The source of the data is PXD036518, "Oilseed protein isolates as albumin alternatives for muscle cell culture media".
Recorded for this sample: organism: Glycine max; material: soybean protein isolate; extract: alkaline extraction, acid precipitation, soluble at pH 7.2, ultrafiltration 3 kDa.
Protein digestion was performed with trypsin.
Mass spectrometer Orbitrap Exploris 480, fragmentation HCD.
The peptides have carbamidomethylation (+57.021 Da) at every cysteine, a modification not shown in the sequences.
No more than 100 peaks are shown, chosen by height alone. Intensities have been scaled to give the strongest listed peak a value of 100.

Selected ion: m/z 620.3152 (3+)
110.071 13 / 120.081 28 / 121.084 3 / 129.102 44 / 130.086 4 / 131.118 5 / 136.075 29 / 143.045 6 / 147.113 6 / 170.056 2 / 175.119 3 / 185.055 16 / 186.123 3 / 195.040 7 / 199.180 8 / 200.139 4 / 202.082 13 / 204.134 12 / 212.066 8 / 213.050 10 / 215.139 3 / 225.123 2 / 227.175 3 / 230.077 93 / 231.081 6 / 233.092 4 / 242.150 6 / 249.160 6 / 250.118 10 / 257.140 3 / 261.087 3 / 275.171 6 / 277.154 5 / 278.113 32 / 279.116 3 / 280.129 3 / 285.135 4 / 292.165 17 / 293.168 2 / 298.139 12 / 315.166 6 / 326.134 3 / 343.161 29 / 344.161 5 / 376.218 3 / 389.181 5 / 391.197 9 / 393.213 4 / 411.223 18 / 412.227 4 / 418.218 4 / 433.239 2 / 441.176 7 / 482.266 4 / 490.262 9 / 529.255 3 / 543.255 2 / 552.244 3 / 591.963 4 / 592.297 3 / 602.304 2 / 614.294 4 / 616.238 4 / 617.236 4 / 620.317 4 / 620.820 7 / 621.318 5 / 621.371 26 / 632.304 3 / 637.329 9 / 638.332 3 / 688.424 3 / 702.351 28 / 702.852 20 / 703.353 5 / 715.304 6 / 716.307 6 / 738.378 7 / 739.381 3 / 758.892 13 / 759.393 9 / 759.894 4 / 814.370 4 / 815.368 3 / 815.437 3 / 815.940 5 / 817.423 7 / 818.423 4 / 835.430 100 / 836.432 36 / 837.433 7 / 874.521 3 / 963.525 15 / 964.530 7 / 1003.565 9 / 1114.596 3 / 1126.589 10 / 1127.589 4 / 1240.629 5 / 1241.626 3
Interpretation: DNLIYNYKPTFGGTAGK (confidence 99%)
Chemical formula: C85H127N21O26
Bond coverage: 15 of 16
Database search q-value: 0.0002
Source protein: Uncharacterized protein (GLYMA_13G267900, A0A0R0GUI6)
Residues: 150-166
Species: Glycine max
Neutral mass: 1857.924 Da
Order not shown by the fragments: D1-N2
Peak identities:
120.081 → immonium F
121.084 → immonium F isotope
129.102 → y1-H2O
130.086 → y1-NH3
136.075 → immonium Y
147.113 → y1
186.123 → y2-H2O
199.180 → internal LI-CO
202.082 → a2
204.134 → y2
212.066 → b2-H2O
213.050 → b2-NH3
227.175 → internal LI
230.077 → b2
231.081 → b2 isotope
249.160 → internal IY-CO
250.118 → internal YN-CO
275.171 → y3
277.154 → internal IY
278.113 → internal YN
279.116 → internal YN isotope
292.165 → internal YK
293.168 → internal YK isotope
315.166 → a3
326.134 → b3-NH3
343.161 → b3
344.161 → b3 isotope
376.218 → y4
391.197 → internal IYN
418.218 → y9++
433.239 → y5
441.176 → internal YNY
482.266 → y10++
490.262 → y6
620.317 → p+++
637.329 → y7
638.332 → y7 isotope
702.351 → y13++
702.852 → y13++ isotope
703.353 → y13++ 2nd isotope
738.378 → y8
739.381 → y8 isotope
758.892 → y14++
759.393 → y14++ isotope
759.894 → y14++ 2nd isotope
815.437 → y15++
815.940 → y15++ isotope
817.423 → y9-H2O
818.423 → y9-H2O isotope
835.430 → y9
836.432 → y9 isotope
837.433 → y9 2nd isotope
963.525 → y10
964.530 → y10 isotope
1126.589 → y11
1127.589 → y11 isotope
1240.629 → y12
1241.626 → y12 isotope